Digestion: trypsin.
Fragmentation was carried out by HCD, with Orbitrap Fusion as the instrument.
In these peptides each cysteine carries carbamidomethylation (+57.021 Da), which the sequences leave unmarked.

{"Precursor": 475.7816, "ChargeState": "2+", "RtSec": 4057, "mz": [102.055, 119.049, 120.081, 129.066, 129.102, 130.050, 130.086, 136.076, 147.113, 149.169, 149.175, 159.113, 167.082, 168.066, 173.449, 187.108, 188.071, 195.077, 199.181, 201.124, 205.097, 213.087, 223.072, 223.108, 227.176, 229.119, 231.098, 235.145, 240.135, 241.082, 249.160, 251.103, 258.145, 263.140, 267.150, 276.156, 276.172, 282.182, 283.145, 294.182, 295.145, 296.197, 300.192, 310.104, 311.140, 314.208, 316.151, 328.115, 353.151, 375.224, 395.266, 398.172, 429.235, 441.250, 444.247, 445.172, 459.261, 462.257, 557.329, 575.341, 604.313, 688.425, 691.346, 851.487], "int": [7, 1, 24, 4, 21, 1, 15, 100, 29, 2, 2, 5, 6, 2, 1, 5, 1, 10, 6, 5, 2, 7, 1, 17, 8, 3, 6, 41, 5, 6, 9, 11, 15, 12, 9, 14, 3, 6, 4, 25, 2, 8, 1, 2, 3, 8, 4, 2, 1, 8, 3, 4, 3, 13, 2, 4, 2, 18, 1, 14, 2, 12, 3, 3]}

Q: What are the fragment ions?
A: y1 +K at 147.113; y2 +E at 276.156; y3 +V at 375.224; y4 +S at 462.257; y5 +L at 575.341; y6 +I at 688.425; y7 +Y at 851.487; b2 +VY at 263.140; y1-H2O at 129.102; y1-NH3 at 130.086; y2-H2O at 258.145; y4-H2O at 444.247; y5-H2O at 557.329; a2 at 235.145; SV-CO internal at 159.113; SV internal at 187.108; IL-CO internal at 199.181; LS internal at 201.124; IL internal at 227.176; VE internal at 229.119; LSV-H2O internal at 282.182; ILS-H2O internal at 296.197; LSV internal at 300.192; ILS internal at 314.208; SVE internal at 316.151; LSVE internal at 429.235; Imm-E at 102.055; Imm-Y at 136.076

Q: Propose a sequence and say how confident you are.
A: VYILSVEK
Posterior probability: 99%

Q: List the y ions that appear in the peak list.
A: y1, y2, y3, y4, y5, y6 and y7.